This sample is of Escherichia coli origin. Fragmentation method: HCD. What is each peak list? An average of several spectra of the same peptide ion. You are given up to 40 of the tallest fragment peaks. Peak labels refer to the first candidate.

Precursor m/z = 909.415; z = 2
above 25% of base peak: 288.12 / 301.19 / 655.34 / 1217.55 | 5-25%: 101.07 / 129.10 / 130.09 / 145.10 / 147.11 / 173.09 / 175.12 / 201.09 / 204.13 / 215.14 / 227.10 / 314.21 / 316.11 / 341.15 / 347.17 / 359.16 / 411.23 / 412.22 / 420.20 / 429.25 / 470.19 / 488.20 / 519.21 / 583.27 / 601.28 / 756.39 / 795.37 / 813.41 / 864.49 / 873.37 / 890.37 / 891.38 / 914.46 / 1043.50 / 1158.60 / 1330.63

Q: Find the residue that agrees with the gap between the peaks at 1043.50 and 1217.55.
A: The gap equals 174.05 and corresponds to cysteine (C) with propionamide, which has a residue mass of 174.05.

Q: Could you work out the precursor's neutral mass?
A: First m/z − 1.00728, then × 2: 1816.815 Da.

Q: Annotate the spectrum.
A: 147.11 y1 +K; 204.13 y2 +G; 301.19 y3 +P; 429.25 y4 +Q; 655.34 y6 +PE; 756.39 y7 +T; 813.41 y8 +G; 914.46 y9 +T; 1043.50 y10 +E; 1217.55 y11 +C[Propionamide]; 1330.63 y12 +L; 173.09 b2 +TA; 288.12 b3 +D; 359.16 b4 +A; 488.20 b5 +E; 601.28 b6 +L; 129.10 y1-H2O; 130.09 y1-NH3; 411.23 y4-H2O; 412.22 y4-NH3; 341.15 b4-H2O; 470.19 b5-H2O; 583.27 b6-H2O; 145.10 a2; 201.09 internal AE; 227.10 internal PE; 316.11 internal DAE; 101.07 Q immonium

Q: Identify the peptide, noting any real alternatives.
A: {"TADAELC[Propionamide]ETGTPEQPGK": "99%"}

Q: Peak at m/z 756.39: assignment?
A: At m/z 756.39 the ion is y7, which denotes the last 7 residues (TPEQPGK), charge 1+.

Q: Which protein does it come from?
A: Ribosomal RNA small subunit methyltransferase B (rsmB, P36929), residues 393 to 409.